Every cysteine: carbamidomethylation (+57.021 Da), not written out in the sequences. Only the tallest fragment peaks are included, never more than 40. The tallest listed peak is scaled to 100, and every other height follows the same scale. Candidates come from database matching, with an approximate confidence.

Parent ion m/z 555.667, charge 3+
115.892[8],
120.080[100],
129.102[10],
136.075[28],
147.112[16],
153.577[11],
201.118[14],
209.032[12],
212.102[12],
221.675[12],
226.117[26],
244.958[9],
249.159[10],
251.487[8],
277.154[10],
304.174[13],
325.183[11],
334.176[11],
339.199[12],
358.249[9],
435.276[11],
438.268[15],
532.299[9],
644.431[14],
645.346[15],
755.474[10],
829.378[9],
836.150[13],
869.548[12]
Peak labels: y(1) +K (147.112) | y(6) (644.431) | y(8) +PQ (869.548) | y(8)++ (435.276) | b(3) +LPN (325.183) | b(4) +I (438.268) | y(1)-H2O (129.102) | y(7)-NH3 (755.474)
Ranking:
  LPNISASIPQLVATIK 90%
Theoretical neutral mass: 1663.9873 Da; Intensity explained: 22%; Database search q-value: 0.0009; Species: Nitrospira moscoviensis; Order taken from the database: L1-N3, S5-I8, P9-Q10, L11-I15

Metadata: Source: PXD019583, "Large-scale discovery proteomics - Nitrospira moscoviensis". Material from Nitrospira moscoviensis was analysed. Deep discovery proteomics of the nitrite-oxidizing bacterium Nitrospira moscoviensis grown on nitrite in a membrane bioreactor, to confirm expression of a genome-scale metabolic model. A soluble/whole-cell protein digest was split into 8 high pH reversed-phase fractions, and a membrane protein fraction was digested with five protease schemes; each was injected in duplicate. Sample details: run type: fraction series; strain: M-1; genome: NZ_CP011801.1; material: cells; medium: NOB mineral salts medium with nitrite; setting: membrane bioreactor, steady state; extract: soluble protein fraction, high pH reversed-phase fractionated; fraction: high pH fraction 7. The digesting enzyme was trypsin. The measurements were made on Q Exactive.